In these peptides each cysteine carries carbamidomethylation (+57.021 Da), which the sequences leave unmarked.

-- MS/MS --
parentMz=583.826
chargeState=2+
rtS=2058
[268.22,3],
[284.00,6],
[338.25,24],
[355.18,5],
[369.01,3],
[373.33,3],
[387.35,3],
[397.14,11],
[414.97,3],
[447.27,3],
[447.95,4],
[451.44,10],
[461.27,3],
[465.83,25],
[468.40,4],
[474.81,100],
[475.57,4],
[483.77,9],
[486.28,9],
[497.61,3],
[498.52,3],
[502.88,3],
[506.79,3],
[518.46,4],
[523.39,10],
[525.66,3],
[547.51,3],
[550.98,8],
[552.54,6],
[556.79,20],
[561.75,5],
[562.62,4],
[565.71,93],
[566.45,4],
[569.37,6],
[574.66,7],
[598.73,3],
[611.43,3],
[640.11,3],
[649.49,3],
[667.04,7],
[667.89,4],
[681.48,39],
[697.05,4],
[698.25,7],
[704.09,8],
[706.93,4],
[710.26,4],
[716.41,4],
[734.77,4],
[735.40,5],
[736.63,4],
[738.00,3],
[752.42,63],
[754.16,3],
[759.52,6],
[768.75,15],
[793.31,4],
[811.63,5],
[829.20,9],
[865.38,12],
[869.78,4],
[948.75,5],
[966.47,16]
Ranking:
1. ISTIATELYR (99%)
PTMs: none | Formula: C52H87N13O17 | Calculated mass: 1165.6343 Da | Backbone bonds with an ion: 6 of 9 | Residues the ladder does not order: I1-S2, T6-E7, Y9-R10
Ions assigned: y2 = 338.25, y3 = 451.44, y5 = 681.48, y6 = 752.42, y7 = 865.38, y8 = 966.47, y8++ = 483.77, b5 = 486.28, b7 = 716.41, y6-NH3 = 735.40, y8-H2O++ = 474.81, b4-H2O = 397.14, b5-H2O = 468.40, b6-H2O = 569.37, a4 = 387.35

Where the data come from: Sample conditions: organism: Thraustochytrium sp; strain: ATCC 26185; material: cells; treatment: NaCl 0 g/L. Peptides were produced with trypsin as the protease. Fragmentation method: CID. Fragment masses are of low resolution, good to about 0.5 m/z.